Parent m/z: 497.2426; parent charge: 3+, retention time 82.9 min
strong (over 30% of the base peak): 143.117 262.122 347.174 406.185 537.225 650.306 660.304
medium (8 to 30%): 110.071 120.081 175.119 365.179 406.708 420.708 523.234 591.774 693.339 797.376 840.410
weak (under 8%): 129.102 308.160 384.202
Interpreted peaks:
- 175.119: y1
- 406.185: y3
- 537.225: y4
- 650.306: y5
- 797.376: y6
- 591.774: y9²⁺
- 660.304: y10²⁺
- 693.339: b6
- 347.174: b6²⁺
- 840.410: b7
- 420.708: b7²⁺
- 143.117: a2
- 523.234: internal HRND
- 110.071: imm. H
- 120.081: imm. F
Suggested sequence: GLHRNDFIMC[Carbamidomethyl]AR
Certainty: 0.99
Mods: carbamidomethylation on C10
Elemental formula: C62H100N22O17S2
Calculated monoisotopic mass: 1488.7078 Da
Precursor error: -1.2 ppm
Backbone bonds with an ion: 7 of 11
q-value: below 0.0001
Protein: Pterin-4-alpha-carbinolamine dehydratase (phhB, Q88EH2)
Location: 95-106
Observed mass: 1488.706 Da

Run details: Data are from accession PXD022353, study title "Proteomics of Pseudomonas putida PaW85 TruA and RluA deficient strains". organism=Pseudomonas putida KT2440. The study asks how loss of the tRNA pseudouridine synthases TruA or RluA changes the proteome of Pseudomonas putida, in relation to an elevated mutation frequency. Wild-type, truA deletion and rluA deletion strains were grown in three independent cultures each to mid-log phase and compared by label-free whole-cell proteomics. The sample: strain: PaW85 (KT2440 isogenic); material: whole cells; genotype: wild type; medium: M9 glucose + casamino acids; time: mid-log phase. Digest: trypsin. Measurements were performed with LTQ Orbitrap XL as the instrument.